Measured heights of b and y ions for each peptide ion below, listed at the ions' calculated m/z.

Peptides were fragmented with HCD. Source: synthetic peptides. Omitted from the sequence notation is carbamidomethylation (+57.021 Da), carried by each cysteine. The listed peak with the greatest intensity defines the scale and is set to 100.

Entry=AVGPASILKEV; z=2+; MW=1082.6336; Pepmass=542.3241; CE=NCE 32
m/z,RelativeIntensity,Annotation
118.086,25,y1
171.113,61,b2
228.134,20,b3
247.129,7,y2
325.187,21,b4
375.224,57,y3
380.234,9,y7²⁺
396.224,3,b5
428.761,74,y8²⁺
457.271,26,y9²⁺
488.308,47,y4
506.806,4,y10²⁺
596.340,4,b7
601.392,21,y5
688.424,57,y6
709.424,4,b8
759.461,38,y7
856.514,38,y8
913.535,100,y9
966.562,9,b10
1012.604,2,y10
//

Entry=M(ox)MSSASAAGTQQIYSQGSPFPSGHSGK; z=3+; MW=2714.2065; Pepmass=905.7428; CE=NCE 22
m/z,RelativeIntensity,Annotation
279.083,39,b2
291.166,4,y3
366.115,10,b3
453.147,4,b4
457.230,6,y9²⁺
485.247,2,y5
524.184,6,b5
611.216,2,b6
636.802,6,y13²⁺
669.331,16,y7
682.253,4,b7
718.334,6,y14²⁺
753.291,6,b8
774.876,2,y15²⁺
838.905,4,y16²⁺
902.934,2,y17²⁺
913.453,18,y9
953.458,4,y18²⁺
981.969,24,y19²⁺
1000.485,4,y10
1017.487,27,y20²⁺
1053.006,20,y21²⁺
1057.506,12,y11
1096.522,41,y22²⁺
1132.041,24,y23²⁺
1175.557,18,y24²⁺
1185.565,2,y12
1219.073,100,y25²⁺
1272.597,8,y13
1280.561,4,b13
1435.660,10,y14
1443.624,2,b14
1548.744,2,y15
//

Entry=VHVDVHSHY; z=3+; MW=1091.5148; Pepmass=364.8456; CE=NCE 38
m/z,RelativeIntensity,Annotation
182.081,26,y1
237.135,100,b2
272.119,29,y4²⁺
319.140,55,y2
321.653,6,y5²⁺
336.203,8,b3
379.167,3,y6²⁺
406.172,33,y3
451.230,51,b4
543.231,14,y4
550.298,4,b5
642.299,4,y5
757.326,5,y6
856.395,1,y7
//

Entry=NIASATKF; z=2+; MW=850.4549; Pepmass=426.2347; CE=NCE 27
m/z,RelativeIntensity,Annotation
166.086,13,y1
228.134,28,b2
294.181,9,y2
299.171,7,b3
395.229,7,y3
466.266,5,y4
553.298,21,y5
624.335,100,y6
737.419,2,y7
//

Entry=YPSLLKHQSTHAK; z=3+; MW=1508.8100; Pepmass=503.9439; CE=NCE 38
m/z,RelativeIntensity,Annotation
147.113,48,y1
218.150,46,y2
261.123,18,b2
348.155,5,b3
355.209,23,y3
404.707,43,y7²⁺
456.257,13,y4
468.754,33,y8²⁺
525.296,27,y9²⁺
543.289,46,y5
581.838,22,y10²⁺
625.354,89,y11²⁺
671.347,46,y6
673.881,25,y12²⁺
808.406,100,y7
936.501,35,y8
1049.585,12,y9
//

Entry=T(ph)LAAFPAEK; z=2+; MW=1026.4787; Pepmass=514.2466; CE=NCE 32
m/z,RelativeIntensity,Annotation
147.113,12,y1
276.155,7,y2
295.105,8,b2
296.160,1,y5²⁺
347.193,3,y3
366.142,5,b3
423.740,4,y8²⁺
444.245,74,y4
591.314,30,y5
662.351,69,y6
733.388,100,y7
846.472,33,y8
//

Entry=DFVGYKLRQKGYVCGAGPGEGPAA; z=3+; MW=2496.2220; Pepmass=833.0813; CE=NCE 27
m/z,RelativeIntensity,Annotation
161.092,2,y2
258.145,45,y3
263.103,15,b2
315.166,32,y4
362.171,4,b3
419.193,4,b4
444.209,3,y5
490.272,1,b8²⁺
501.230,1,y6
582.256,2,b5
598.283,12,y7
618.348,2,b10²⁺
655.305,9,y8
695.825,1,y15²⁺
726.342,2,y9
759.854,3,y16²⁺
777.925,7,b13²⁺
783.363,2,y10
823.435,2,b7
857.940,4,b14²⁺
886.451,4,b15²⁺
921.970,26,b16²⁺
943.394,2,y11
950.480,36,b17²⁺
958.494,2,y19²⁺
999.007,3,b18²⁺
1027.517,19,b19²⁺
1068.536,11,y21²⁺
1092.039,55,b20²⁺
1118.071,2,y22²⁺
1120.549,100,b21²⁺
1204.594,2,b23²⁺
1235.690,2,b10
//

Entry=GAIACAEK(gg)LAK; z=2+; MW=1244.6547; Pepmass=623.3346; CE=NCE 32
m/z,RelativeIntensity,Annotation
129.066,3,b2
147.113,10,y1
218.150,10,y2
242.150,45,b3
313.187,12,b4
331.234,7,y3
467.245,16,y7²⁺
473.218,2,b5
502.763,11,y8²⁺
544.255,1,b6
559.305,5,y9²⁺
573.372,15,y4
673.297,2,b7
702.414,20,y5
773.452,51,y6
933.482,81,y7
1004.519,100,y8
1028.519,2,b9
1099.556,2,b10
1117.603,5,y9
//

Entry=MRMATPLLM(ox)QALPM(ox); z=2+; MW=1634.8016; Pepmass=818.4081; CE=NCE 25
m/z,RelativeIntensity,Annotation
166.053,4,y1
263.106,100,y2
376.190,6,y3
490.226,2,b4
531.269,2,b9²⁺
591.274,9,b5
595.298,6,b10²⁺
630.817,22,b11²⁺
687.359,7,b12²⁺
801.411,2,b7
914.495,4,b8
1045.542,3,y9
1061.530,3,b9
1189.589,2,b10
1260.626,6,b11
1373.710,46,b12
//